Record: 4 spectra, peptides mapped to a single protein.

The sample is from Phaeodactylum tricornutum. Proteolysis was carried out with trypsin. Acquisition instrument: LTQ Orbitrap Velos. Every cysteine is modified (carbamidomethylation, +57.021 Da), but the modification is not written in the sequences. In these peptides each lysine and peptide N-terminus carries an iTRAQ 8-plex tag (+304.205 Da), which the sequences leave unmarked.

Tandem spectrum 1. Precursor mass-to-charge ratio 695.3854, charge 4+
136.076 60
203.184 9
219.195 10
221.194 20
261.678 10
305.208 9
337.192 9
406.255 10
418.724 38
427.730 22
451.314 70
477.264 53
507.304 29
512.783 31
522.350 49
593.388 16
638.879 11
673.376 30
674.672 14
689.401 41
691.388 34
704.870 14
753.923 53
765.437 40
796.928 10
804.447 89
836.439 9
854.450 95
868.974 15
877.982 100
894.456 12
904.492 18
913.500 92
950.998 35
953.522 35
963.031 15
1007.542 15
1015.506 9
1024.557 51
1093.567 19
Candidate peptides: {"TTPSYVAFTETERLIGDAAK": "99%"}
Annotation: 136.076 [imm. Y], 261.678 [y(2)^2], 406.255 [b(1)], 451.314 [y(1)], 507.304 [b(2)], 522.350 [y(2)], 593.388 [y(3)], 638.879 [y(9)^2], 673.376 [b(4)-H2O], 689.401 [y(10)^2], 691.388 [b(4)], 753.923 [y(11)^2], 765.437 [y(5)], 804.447 [y(12)^2], 836.439 [b(5)-H2O], 854.450 [b(5)], 868.974 [y(13)-H2O^2], 877.982 [y(13)^2], 894.456 [b(13)^2], 904.492 [y(14)-H2O^2], 913.500 [y(14)^2], 950.998 [b(14)^2], 953.522 [b(6)], 963.031 [y(15)^2], 1007.542 [b(15)^2], 1024.557 [b(7)], 1093.567 [b(17)^2]

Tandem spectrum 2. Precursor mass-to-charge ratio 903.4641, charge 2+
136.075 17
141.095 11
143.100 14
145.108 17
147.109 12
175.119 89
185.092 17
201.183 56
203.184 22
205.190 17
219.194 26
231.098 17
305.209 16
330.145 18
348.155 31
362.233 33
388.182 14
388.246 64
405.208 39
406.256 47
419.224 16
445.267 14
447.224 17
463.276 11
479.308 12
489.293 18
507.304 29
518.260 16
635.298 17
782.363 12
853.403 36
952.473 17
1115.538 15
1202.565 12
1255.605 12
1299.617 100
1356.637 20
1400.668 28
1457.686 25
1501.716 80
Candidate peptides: {"TTPSYVAFTETER": "99%"}
Annotation: 136.075 [imm. Y], 175.119 [y(1)], 185.092 [int. PS], 231.098 [int. TE], 305.209 [tag ion], 330.145 [int. PSY-H2O], 348.155 [int. PSY], 388.182 [y(3)-NH3], 405.208 [y(3)], 406.256 [b(1)], 447.224 [int. PSYV], 479.308 [a(2)], 489.293 [b(2)-H2O], 507.304 [b(2)], 518.260 [int. PSYVA], 635.298 [y(5)], 782.363 [y(6)], 853.403 [y(7)], 952.473 [y(8)], 1115.538 [y(9)], 1202.565 [y(10)], 1299.617 [y(11)], 1400.668 [y(12)]

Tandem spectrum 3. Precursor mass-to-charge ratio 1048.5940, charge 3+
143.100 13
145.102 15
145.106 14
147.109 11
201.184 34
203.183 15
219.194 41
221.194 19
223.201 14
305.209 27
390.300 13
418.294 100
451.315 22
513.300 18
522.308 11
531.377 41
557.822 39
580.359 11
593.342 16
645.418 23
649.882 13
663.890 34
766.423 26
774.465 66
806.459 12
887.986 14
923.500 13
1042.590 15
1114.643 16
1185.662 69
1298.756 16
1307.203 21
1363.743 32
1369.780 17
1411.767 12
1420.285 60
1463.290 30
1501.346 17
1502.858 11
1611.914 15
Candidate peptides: {"IINEPTAAAIAYGLDQKGEEK": "99%"}
Annotation: 305.209 [tag ion], 390.300 [a(1)], 418.294 [b(1)], 451.315 [y(1)], 531.377 [b(2)], 580.359 [y(2)], 645.418 [b(3)], 663.890 [y(6)^2], 766.423 [y(4)], 774.465 [b(4)], 806.459 [y(9)^2], 887.986 [y(10)^2], 923.500 [y(11)^2], 1042.590 [p-H2O^3], 1114.643 [b(8)], 1185.662 [b(9)], 1298.756 [b(10)], 1307.203 [y(19)^2], 1363.743 [y(20)^2], 1369.780 [b(11)], 1611.914 [y(9)]

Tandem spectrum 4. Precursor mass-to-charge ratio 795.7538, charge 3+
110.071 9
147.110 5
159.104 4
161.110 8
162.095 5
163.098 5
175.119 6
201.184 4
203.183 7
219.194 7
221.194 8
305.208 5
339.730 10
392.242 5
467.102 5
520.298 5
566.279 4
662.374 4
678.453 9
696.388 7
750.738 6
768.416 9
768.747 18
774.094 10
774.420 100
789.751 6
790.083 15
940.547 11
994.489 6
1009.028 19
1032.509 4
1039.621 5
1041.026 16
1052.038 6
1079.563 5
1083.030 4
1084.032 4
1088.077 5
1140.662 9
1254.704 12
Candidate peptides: {"SQAAM(+15.99)NAHNTVFDAKR": "99%"}
Annotation: 110.071 [imm. H], 175.119 [y(1)], 339.730 [y(3)^2], 392.242 [b(1)], 520.298 [b(2)], 566.279 [b(8)^2], 662.374 [b(4)], 678.453 [y(3)], 696.388 [y(9)^2], 774.420 [p-CH4SO^3], 789.751 [p-H2O^3], 790.083 [p-NH3^3], 940.547 [y(5)], 994.489 [b(7)], 1039.621 [y(6)], 1140.662 [y(7)], 1254.704 [y(8)]

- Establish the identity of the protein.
  Protein heat shock protein Hsp70 (HSP70A, B7FQ84).

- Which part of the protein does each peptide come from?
  TTPSYVAFTETER (38-50), TTPSYVAFTETERLIGDAAK (38-57), SQAAMNAHNTVFDAKR (58-73), IINEPTAAAIAYGLDQKGEEK (174-194).

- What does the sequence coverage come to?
  Coverage 9% (57/653 residues).